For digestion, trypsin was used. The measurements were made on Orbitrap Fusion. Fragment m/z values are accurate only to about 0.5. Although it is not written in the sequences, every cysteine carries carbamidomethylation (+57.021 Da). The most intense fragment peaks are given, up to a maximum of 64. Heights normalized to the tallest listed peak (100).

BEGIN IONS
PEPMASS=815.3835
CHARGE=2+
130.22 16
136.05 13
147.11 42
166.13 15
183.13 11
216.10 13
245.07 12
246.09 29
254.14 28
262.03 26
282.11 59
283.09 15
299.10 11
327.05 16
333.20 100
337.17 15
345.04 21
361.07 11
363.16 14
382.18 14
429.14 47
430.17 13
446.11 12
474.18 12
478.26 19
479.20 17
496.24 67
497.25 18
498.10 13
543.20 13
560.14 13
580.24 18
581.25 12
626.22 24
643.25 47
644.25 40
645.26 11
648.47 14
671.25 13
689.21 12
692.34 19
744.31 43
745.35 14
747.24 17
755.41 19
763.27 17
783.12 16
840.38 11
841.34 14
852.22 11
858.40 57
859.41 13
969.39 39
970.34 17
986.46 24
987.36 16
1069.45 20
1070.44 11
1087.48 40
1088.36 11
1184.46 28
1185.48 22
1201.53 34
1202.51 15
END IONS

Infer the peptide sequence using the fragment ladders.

A neutral mass of 1628.752 Da follows from the precursor at m/z 815.3835 with charge 2+.

y fragments, read from the C-terminus, starting with one water and one proton (19.018):
y1 147.11: +128.09 = K/Q
y2 246.09: +98.98 = V
y3 333.20: +87.11 = S
y4 496.24: +163.04 = Y
y5 643.25: +147.01 = F
y6 744.31: +101.06 = T
y7 858.40: +114.09 = N
y8 986.46: +128.06 = K/Q
y9 1087.48: +101.02 = T
y10 1201.53: +114.05 = N
From the last y ion to the intact peptide (MH+): 428.23 = an open gap

b series read N-terminus first; origin at a proton (1.007):
b ion 183.13: +182.12 = an open gap
b ion 282.11: +98.98 = V
b ion 429.14: +147.03 = possibly F, or M(+15.99)
b ion 543.20: +114.06 = N

What the steps support is {182.12}V{147.03}NT(K/Q)NTFYSV(K/Q); they leave the rest open.

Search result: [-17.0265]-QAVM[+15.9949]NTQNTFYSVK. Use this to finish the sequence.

182.12 = [-17.0265]-QA (calculated 182.069)
147.03 = M[+15.9949] (calculated 147.035)
Total: 1628.750 Da calculated, 1628.752 Da from the precursor.

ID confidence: 99%
Ion assignments:
136.05  Y immonium
147.11  y1
183.13  b2
246.09  y2
254.14  a3
282.11  b3
333.20  y3
429.14  b4
430.17  b4 iso1
478.26  y4-18
496.24  y4
497.25  y4 iso1
543.20  b5
626.22  b6-18
643.25  y5
744.31  y6
745.35  y6 iso1
840.38  y7-18
841.34  y7-17
858.40  y7
859.41  y7 iso1
969.39  b9-18 or y8-17
986.46  y8
1069.45  y9-18
1087.48  y9
1088.36  y9 iso1
1201.53  y10
1202.51  y10 iso1